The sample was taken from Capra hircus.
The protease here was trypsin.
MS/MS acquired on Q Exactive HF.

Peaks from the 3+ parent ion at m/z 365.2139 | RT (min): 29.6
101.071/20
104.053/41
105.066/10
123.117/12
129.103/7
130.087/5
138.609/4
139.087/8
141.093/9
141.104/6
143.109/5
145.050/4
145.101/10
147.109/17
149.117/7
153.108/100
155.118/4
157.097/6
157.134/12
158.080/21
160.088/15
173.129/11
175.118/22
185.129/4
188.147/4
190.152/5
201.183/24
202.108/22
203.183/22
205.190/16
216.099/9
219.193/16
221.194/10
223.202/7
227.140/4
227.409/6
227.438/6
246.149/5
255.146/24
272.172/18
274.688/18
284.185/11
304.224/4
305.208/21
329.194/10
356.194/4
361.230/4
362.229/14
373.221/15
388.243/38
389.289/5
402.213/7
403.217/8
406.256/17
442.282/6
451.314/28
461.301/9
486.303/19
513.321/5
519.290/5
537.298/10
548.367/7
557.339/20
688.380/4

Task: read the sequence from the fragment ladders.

For precursor m/z 365.2139 and charge 3+: neutral mass 1092.620 Da.

y series, C-terminal residue first, counted from water plus a proton (19.018):
y1 175.118: +156.100 = R
y2 272.172: +97.054 = P
y3 373.221: +101.049 = T
y4 486.303: +113.082 = L/I
y5 557.339: +71.036 = A
y6 688.380: +131.041 = M
Difference between MH+ and the last y ion: 405.25 = T with the terminal +304.21

b series (read from the N-terminus; start 1.007, a proton):
b1 406.256: +405.249 = T with the terminal +304.21
b2 537.298: +131.042 = M

The peptide that matches is (itraq8)-TMAITPR, with a calculated mass of 1092.627 Da. Caveat: nothing in these steps tells L from I.

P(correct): 99%
Fragment annotation:
104.053,imm M
175.118,y1
255.146,y2-NH3
272.172,y2
356.194,y3-NH3
373.221,y3
406.256,b1
486.303,y4
519.290,b2-H2O
537.298,b2
557.339,y5
688.380,y6